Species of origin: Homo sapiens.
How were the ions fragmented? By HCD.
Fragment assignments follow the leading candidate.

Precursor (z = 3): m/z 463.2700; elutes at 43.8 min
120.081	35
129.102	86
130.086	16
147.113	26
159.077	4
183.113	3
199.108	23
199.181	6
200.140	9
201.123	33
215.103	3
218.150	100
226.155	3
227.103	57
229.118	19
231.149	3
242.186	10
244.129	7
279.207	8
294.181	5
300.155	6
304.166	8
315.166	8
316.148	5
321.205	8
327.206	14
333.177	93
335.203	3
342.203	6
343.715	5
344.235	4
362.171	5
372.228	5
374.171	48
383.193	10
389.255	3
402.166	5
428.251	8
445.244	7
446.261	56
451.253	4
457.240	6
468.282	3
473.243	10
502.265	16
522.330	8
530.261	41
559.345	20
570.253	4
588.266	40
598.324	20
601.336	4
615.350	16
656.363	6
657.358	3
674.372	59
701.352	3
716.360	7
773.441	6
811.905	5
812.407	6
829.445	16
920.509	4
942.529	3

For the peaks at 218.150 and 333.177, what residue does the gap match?
Here the gap is 115.027, a match for asparagine (N) with deamidation with its residue mass of 115.027.

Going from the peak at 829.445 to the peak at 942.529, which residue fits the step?
The difference is 113.084, which corresponds to leucine or isoleucine (L/I), residue mass 113.084.

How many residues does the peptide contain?
12 residues.

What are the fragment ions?
ion	m/z
y1 +K	147.113
y2 +A	218.150
y3 +N[Deamidated]	333.177
y4 +I	446.261
y5 +I	559.345
y6 +D	674.372
y7 +V	773.441
y8 +F	920.509
b2 +LK	242.186
b4 +PE	468.282
b5 +F	615.350
b7 +VD	829.445
b8 +I	942.529
y1-H2O	129.102
y1-NH3	130.086
y2-H2O	200.140
y2-NH3	201.123
y3-H2O	315.166
y3-NH3	316.148
y4-H2O	428.251
y6-H2O	656.363
b4-NH3	451.253
b5-NH3	598.324
internal-PE-CO	199.108
internal-VD	215.103
internal-KP	226.155
internal-PE	227.103
internal-DI	229.118
internal-IN[Deamidated]A	300.155
internal-DII	342.203
internal-FVD	362.171
internal-PEF	374.171
internal-PEFV	473.243
internal-KPEF	502.265
internal-PEFVD	588.266
internal-PEFVDI	701.352
immonium F	120.081

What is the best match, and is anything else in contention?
{"LKPEFVDIIN[Deamidated]AK": "90%"}

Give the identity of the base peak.
m/z 218.150: y2, the last 2 residues (AK), charge 1+.